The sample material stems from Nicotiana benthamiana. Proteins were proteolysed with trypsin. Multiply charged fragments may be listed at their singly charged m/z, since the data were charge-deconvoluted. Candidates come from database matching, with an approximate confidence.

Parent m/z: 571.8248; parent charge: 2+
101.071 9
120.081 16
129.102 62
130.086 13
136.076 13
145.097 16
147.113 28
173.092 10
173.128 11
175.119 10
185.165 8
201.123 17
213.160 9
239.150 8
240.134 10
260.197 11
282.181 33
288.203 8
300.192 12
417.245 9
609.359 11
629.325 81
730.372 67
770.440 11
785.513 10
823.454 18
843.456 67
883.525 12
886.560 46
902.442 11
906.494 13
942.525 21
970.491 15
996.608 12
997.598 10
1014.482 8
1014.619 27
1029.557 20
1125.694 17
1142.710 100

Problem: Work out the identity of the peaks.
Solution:
629.33,y5
730.37,y6
843.46,y7
282.18,b3-H2O
942.53,y8
1029.56,y9
201.12,b2
300.19,b3
173.13,a2
175.12,y1
213.16,internal-VL
417.25,y3
288.20,y2
185.17,internal-VL-CO

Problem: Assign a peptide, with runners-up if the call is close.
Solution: LSVLTPDELR
Match confidence: 99%
Also possible: none

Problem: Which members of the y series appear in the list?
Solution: y1, y2, y3, y5, y6, y7, y8 and y9.

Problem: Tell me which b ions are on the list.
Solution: b2 and b3.

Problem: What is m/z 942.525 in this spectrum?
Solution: Assignment for m/z 942.525: y8, i.e. the last 8 residues (VLTPDELR), charge 1+.